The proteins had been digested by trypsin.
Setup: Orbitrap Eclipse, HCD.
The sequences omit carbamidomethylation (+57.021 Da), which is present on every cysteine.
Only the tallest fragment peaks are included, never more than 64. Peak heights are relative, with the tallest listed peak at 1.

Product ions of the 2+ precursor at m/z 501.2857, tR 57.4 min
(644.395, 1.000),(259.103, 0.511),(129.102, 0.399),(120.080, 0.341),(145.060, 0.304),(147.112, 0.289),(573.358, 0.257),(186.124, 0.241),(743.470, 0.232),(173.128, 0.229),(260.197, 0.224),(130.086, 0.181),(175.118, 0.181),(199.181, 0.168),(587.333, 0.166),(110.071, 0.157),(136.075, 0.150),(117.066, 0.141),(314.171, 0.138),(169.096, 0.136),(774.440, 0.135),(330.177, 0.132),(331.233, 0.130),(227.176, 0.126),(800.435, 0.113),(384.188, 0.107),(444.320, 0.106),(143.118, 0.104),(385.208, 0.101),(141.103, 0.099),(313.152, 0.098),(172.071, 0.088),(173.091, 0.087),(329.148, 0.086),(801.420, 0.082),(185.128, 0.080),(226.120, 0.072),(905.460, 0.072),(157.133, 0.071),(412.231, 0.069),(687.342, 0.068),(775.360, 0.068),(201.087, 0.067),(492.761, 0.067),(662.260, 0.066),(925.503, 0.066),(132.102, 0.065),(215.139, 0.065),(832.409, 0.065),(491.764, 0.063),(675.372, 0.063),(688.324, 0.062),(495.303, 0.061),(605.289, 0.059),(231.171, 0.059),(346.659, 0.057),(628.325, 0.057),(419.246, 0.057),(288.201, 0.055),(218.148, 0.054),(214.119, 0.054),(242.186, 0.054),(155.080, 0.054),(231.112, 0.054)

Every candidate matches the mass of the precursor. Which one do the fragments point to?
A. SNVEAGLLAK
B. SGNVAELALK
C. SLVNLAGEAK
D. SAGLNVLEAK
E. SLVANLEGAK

Result: B, SGNVAELALK. The number of matched b and y ions is 4 for A, 9 for B, 2 for C, 2 for D and 2 for E.

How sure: 99%
Assigned peaks: 644.395 = y6; 259.103 = b3; 129.102 = y1-H2O; 145.060 = b2; 147.112 = y1; 573.358 = y5; 743.470 = y7; 260.197 = y2; 130.086 = y1-NH3; 117.066 = a2; 314.171 = AEL internal; 331.233 = y3; 444.320 = y4; 385.208 = AELA internal; 242.186 = y2-H2O; 231.112 = a3